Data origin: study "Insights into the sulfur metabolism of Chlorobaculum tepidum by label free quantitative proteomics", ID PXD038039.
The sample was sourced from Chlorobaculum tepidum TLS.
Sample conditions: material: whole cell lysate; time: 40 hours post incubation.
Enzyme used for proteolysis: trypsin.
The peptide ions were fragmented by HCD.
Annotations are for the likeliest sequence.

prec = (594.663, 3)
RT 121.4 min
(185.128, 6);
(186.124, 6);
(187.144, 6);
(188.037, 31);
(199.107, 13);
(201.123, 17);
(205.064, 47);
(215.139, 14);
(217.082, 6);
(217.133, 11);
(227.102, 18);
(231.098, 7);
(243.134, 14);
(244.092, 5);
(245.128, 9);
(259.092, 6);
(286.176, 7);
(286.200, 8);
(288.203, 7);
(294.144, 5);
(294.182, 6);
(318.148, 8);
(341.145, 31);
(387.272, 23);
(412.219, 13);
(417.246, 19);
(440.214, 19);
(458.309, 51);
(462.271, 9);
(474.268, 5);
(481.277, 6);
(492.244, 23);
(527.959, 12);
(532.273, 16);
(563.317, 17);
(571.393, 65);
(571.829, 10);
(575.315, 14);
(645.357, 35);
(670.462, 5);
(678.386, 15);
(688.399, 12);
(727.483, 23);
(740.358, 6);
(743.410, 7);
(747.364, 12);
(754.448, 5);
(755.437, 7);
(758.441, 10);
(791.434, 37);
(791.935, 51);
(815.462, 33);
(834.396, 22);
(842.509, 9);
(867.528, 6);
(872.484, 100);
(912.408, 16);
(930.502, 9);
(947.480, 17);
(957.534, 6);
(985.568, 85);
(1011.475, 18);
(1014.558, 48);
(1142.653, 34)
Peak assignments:
m/z 288.203: y2
m/z 387.272: y3
m/z 458.309: y4
m/z 571.393: y5
m/z 286.200: y5 2+
m/z 670.462: y6
m/z 727.483: y7
m/z 842.509: y8
m/z 957.534: y9
m/z 1014.558: y10
m/z 1142.653: y11
m/z 571.829: y11 2+
m/z 678.386: y13 2+
m/z 791.434: y15 2+
m/z 527.959: y15 3+
m/z 201.123: b2
m/z 563.317: y11-NH3 2+
m/z 341.145: int(PEN)
m/z 440.214: int(PENV)
m/z 791.935: y15 2+ M+1
Rank 1: SLPENVKGDDGVLAVIR
Chance of being right: 99%
Mods: none; Formula: C77H132N22O26; Explained intensity: 40%; Cleavages seen: 12 of 16; Species: Chlorobaculum tepidum; Precursor neutral mass: 1780.967 Da; Residues whose order the peaks leave open: S1-L2, P3-E4, N5-V6, I16-R17
Another precursor seems to contribute: GM(ox)LGGIIDLER [z=2] - b2 205.064, b3 318.148, y3 417.246, y4 532.273, y5 645.357, y6 758.441, y7 815.462, y8 872.484, y9 985.568